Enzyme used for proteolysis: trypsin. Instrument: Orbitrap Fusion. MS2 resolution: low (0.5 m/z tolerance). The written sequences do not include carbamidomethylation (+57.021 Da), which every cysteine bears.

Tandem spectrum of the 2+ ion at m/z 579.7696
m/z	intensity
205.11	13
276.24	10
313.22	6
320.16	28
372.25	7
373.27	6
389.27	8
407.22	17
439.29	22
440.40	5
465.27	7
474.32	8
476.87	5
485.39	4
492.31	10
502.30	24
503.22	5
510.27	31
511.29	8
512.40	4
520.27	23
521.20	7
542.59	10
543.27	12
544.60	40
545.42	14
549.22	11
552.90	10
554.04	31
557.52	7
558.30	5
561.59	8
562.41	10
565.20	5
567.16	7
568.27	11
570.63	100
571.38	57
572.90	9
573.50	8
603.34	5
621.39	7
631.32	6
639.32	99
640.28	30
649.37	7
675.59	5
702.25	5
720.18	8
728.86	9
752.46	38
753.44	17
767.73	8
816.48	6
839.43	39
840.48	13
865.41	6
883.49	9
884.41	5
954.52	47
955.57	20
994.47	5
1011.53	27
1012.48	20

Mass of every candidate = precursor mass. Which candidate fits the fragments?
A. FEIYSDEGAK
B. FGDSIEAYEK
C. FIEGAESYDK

B: FGDSIEAYEK.

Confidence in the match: 99%
Peak annotations: {"b2": 205.11, "y2": 276.24, "b3": 320.16, "b4-H2O": 389.27, "b4": 407.22, "y3": 439.29, "y3 iso1": 440.40, "y4-H2O or a5": 492.31, "b5-H2O": 502.30, "b5-H2O iso1": 503.22, "y4": 510.27, "y4 iso1": 511.29, "b5": 520.27, "b5 iso1": 521.20, "precursor-H2O^2": 570.63, "b6-H2O": 631.32, "y5": 639.32, "y5 iso1": 640.28, "b6": 649.37, "b7-H2O": 702.25, "y6": 752.46, "y6 iso1": 753.44, "y7": 839.43, "y7 iso1": 840.48, "b8-H2O": 865.41, "b8": 883.49, "b8 iso1": 884.41, "y8": 954.52, "y8 iso1": 955.57, "y9": 1011.53, "b9": 1012.48}